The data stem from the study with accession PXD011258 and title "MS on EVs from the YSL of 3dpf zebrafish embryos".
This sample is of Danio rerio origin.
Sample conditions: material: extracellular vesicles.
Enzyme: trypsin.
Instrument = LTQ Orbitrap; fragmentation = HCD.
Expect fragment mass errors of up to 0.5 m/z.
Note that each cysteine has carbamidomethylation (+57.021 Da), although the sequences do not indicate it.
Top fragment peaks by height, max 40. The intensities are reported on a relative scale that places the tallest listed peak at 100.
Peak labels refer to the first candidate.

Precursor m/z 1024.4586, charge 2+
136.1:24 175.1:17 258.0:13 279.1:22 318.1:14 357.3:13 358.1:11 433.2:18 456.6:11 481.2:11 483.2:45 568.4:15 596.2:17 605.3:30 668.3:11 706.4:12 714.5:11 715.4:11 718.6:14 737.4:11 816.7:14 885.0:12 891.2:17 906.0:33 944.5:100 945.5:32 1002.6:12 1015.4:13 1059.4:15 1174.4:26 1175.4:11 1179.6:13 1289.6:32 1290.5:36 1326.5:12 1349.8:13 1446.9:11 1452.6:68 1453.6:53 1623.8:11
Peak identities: 175.1 y1, 279.1 b2, 483.2 b4, 596.2 b5, 605.3 y5, 944.5 y8, 945.5 y8 iso1, 1015.4 parent-H2O^2, 1059.4 y9, 1174.4 y10, 1175.4 y10 iso1, 1289.6 y11, 1452.6 y12, 1453.6 y12 iso1
Matches:
1) YDFGIYDDDPEITTLDR (prob. 0.99)
PTMs: none; Formula: C91H130N20O34; Calculated mass: 2046.9058 Da; Error: -1.6 ppm; Matched intensity: 56%; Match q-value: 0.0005